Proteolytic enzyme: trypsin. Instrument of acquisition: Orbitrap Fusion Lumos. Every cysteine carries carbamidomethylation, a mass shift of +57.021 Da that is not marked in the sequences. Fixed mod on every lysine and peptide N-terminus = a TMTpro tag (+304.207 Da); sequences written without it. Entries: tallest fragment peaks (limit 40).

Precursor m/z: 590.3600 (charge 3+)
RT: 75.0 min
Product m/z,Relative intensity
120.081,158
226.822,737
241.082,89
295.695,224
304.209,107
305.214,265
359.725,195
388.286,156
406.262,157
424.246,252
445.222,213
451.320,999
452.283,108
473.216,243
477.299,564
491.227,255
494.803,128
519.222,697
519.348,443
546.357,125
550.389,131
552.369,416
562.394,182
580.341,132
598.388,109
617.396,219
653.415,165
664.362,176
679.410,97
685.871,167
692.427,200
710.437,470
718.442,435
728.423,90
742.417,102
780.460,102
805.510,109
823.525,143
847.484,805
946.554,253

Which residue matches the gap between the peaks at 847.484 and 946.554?
The step is 99.070; valine (V) has residue mass 99.068 and matches it.

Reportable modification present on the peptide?
No, none.

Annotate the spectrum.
{"451.320": "y1", "552.369": "y2", "653.415": "y3", "710.437": "y4", "823.525": "y5", "406.262": "b1", "519.348": "b2", "718.442": "b4", "847.484": "b5", "946.554": "b6", "692.427": "y4-H2O", "805.510": "y5-H2O", "562.394": "a3", "305.214": "cleaved tag"}

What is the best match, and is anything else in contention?
  TLAQEVLGTTK (0.99)